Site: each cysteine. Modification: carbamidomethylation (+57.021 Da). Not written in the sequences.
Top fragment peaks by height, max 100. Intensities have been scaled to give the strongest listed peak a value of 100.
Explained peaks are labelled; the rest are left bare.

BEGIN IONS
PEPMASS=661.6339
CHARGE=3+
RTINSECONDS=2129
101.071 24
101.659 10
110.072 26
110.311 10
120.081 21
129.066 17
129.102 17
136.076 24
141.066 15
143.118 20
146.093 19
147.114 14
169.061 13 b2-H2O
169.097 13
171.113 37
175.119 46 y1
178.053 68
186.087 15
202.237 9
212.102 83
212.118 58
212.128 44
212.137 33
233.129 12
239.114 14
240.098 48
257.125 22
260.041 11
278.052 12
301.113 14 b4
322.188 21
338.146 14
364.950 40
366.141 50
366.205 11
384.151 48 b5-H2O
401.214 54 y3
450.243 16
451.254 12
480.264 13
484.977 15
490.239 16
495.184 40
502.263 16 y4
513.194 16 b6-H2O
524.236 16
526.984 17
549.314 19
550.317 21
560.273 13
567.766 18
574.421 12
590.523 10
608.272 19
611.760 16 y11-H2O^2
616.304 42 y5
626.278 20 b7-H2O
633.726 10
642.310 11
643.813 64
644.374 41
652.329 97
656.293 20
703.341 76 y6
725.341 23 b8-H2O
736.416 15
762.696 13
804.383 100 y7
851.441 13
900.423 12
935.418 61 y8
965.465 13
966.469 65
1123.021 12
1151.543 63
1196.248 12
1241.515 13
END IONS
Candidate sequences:
* EGGGTELVGTM[Oxidation]MTSNTPER: 85%
PTMs: oxidation on M11; Formula: C78H131N23O33S2; Calculated monoisotopic mass: 1981.8721 Da; Backbone bonds with an ion: 8 of 18; Protein: Zinc finger protein 827 (ZNF827, Q17R98); Position in protein: 491-509; Neutral mass: 1981.880 Da; Order not fixed by the main ion series: E1-G4, T5-M11, P17-E18

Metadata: Material from Homo sapiens was analysed. Sample conditions: strain: U2OS; material: cells; method: Q Exactive HF; fraction: F2. Digestion was done with trypsin. Ions fragmented via HCD.